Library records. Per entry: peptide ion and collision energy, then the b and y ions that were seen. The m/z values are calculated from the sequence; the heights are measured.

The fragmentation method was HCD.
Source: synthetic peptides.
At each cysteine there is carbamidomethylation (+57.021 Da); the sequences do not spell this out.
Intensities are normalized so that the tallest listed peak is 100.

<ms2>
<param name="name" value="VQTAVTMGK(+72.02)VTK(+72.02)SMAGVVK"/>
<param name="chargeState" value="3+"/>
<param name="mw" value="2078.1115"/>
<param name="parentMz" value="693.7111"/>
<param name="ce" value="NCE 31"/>
<mz>147.1128 173.1284 228.1343 246.1812 329.1819 345.2496 402.2711 446.2520 473.3082 496.7759 499.2875 604.3487 691.3807 840.4572 891.4968 992.5445 1091.6129 1348.7505</mz>
<y>100 69 33 12 16 3 18 4 8 3 6 6 39 3 19 50 22 1</y>
<ion>"y1" "y3^2" "b2" "y2" "b3" "y3" "y4" "y8^2" "y5" "y9^2" "b5" "y6" "y7" "y15^2" "y8" "y9" "y10" "y12"</ion>
</ms2>

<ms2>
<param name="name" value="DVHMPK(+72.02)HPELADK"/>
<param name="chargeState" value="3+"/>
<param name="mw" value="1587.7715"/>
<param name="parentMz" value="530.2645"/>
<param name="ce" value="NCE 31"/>
<mz>147.1128 215.1026 262.1397 288.1554 333.1768 336.6818 352.1616 405.2112 446.2609 483.2020 505.2693 553.7957 572.2662 619.3159 664.3268 672.3563 687.8453 721.8403 780.3709 809.4152 917.4298 1009.5313 1106.5841 1256.6093</mz>
<y>100 4 14 4 7 37 75 6 14 17 4 52 14 36 1 79 15 11 13 11 12 4 8 1</y>
<ion>"y1" "b2" "y2" "y5^2" "y3" "y6^2" "b3" "y7^2" "y4" "b4" "y8^2" "y9^2" "b9^2" "y10^2" "b11^2" "y6" "y11^2" "b12^2" "b6" "y7" "b7" "y8" "y9" "b10"</ion>
</ms2>

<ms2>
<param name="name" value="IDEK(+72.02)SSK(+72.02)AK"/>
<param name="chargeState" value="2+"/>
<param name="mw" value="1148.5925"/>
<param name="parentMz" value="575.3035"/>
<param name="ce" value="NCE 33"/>
<mz>147.1128 218.1499 229.1183 358.1609 418.2660 461.2480 505.2980 592.3301 792.4462 921.4888 1036.5157</mz>
<y>17 15 42 4 12 6 23 100 45 45 80</y>
<ion>"y1" "y2" "b2" "b3" "y3" "y7^2" "y4" "y5" "y6" "y7" "y8"</ion>
</ms2>

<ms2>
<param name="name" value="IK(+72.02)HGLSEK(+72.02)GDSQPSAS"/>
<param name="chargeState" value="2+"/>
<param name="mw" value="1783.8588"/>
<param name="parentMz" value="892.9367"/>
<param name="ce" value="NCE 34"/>
<mz>106.0499 177.0870 264.1190 314.2074 361.1718 451.2664 489.2303 508.2878 519.2849 547.7957 605.3091 621.3719 648.8251 708.4039 712.8544 837.4465 1037.5626 1094.5841 1209.6110 1296.6431 1424.7015</mz>
<y>1 6 10 6 100 12 2 14 5 3 12 26 5 10 3 18 33 8 27 16 50</y>
<ion>"y1" "y2" "y3" "b2" "y4" "b3" "y5" "b4" "b8^2" "b9^2" "b10^2" "b5" "b11^2" "b6" "b12^2" "b7" "b8" "b9" "b10" "b11" "b12"</ion>
</ms2>

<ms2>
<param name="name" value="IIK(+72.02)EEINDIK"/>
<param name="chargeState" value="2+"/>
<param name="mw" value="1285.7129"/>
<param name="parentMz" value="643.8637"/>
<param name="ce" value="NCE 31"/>
<mz>147.1128 227.1754 260.1969 375.2238 427.2915 489.2667 514.2689 530.7797 556.3341 587.3217 602.3508 731.3934 860.4360 912.5037 1027.5306 1060.5521 1173.6361</mz>
<y>100 16 35 10 28 18 1 20 6 15 19 52 84 4 3 93 17</y>
<ion>"y1" "b2" "y2" "y3" "b3" "y4" "b8^2" "y8^2" "b4" "y9^2" "y5" "y6" "y7" "b7" "b8" "y8" "y9"</ion>
</ms2>

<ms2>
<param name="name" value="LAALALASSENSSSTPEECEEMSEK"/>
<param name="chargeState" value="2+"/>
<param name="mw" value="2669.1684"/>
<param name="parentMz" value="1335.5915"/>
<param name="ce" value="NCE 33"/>
<mz>147.1128 185.1284 256.1656 363.1874 369.2496 440.2867 494.2279 553.3708 623.2705 752.3131 912.3438 1041.3864 1267.4817 1368.5294 1455.5614 1542.5934</mz>
<y>21 40 81 17 39 79 16 20 23 25 23 28 100 19 16 20</y>
<ion>"y1" "b2" "b3" "y3" "b4" "b5" "y4" "b6" "y5" "y6" "y7" "y8" "y10" "y11" "y12" "y13"</ion>
</ms2>

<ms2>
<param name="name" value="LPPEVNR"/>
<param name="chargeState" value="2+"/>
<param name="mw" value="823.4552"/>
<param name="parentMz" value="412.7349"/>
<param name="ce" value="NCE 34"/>
<mz>175.1190 211.1441 289.1619 307.6665 356.1928 388.2303 517.2729 536.3079 614.3256 711.3784</mz>
<y>14 6 2 24 28 11 9 1 100 6</y>
<ion>"y1" "b2" "y2" "y5^2" "y6^2" "y3" "y4" "b5" "y5" "y6"</ion>
</ms2>

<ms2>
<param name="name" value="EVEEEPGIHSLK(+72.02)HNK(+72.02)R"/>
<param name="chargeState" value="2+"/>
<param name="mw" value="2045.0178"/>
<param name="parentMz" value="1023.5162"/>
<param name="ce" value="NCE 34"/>
<mz>175.1190 229.1183 358.1609 375.2350 487.2035 489.2780 582.3176 616.2460 626.3369 638.8597 715.8968 826.4530 844.9394 939.5370 1026.5691 1107.4952 1163.6279 1333.7335 1430.7863 1559.8289</mz>
<y>18 16 15 8 13 19 19 7 39 7 100 24 10 20 60 5 67 11 74 6</y>
<ion>"y1" "b2" "b3" "y2" "b4" "y3" "y8^2" "b5" "y4" "y9^2" "y11^2" "y5" "y13^2" "y6" "y7" "b10" "y8" "y10" "y11" "y12"</ion>
</ms2>

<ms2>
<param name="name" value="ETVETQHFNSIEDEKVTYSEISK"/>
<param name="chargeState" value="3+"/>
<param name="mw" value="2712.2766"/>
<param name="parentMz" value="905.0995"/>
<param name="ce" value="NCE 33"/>
<mz>147.1128 231.0975 330.1660 459.2086 827.4146 926.4829 1054.5779 1119.5134 1183.6205</mz>
<y>10 14 24 33 55 24 100 6 53</y>
<ion>"y1" "b2" "b3" "b4" "y7" "y8" "y9" "b19^2" "y10"</ion>
</ms2>

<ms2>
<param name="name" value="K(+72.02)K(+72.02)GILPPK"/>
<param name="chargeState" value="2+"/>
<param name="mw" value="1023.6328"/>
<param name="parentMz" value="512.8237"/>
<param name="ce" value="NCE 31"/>
<mz>147.1128 244.1656 284.1969 286.1761 341.2183 342.7182 391.2445 401.2395 412.7657 454.3024 458.2609 571.3450 624.4079 684.4291 781.4818 824.5240</mz>
<y>32 52 5 3 100 2 1 11 1 8 8 39 21 27 4 8</y>
<ion>"y1" "y2" "y5^2" "b4^2" "y3" "b5^2" "b6^2" "b2" "y7^2" "y4" "b3" "b4" "y6" "b5" "b6" "y7"</ion>
</ms2>